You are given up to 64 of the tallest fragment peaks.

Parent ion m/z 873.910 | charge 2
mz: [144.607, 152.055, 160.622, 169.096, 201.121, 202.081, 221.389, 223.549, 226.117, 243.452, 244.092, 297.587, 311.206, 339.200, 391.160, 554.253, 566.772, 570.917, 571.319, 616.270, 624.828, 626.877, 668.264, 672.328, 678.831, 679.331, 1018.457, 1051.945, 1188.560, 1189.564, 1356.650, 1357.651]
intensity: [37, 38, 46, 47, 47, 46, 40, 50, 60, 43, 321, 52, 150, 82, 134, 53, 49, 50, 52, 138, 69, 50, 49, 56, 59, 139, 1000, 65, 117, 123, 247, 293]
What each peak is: y9+ (1018.457) | y11+ +GI (1188.560) | y13+ +PA (1356.650) | y13++ (678.831) | b2+ +(cam)-AD (244.092) | b3+ +F (391.160) | b6+ +PAG (616.270) | PA internal (169.096) | PAG internal (226.117) | PAGI internal (339.200) | y11+ isotope (1189.564) | y13+ isotope (1357.651)
Match: (cam)-ADFPAGIPEC(cam)GTDALR 0.40
Measured neutral mass: 1745.805 Da

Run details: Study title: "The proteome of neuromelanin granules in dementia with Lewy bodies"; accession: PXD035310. Species sampled: Homo sapiens. Digested with trypsin. Measured on Orbitrap Fusion Lumos (HCD).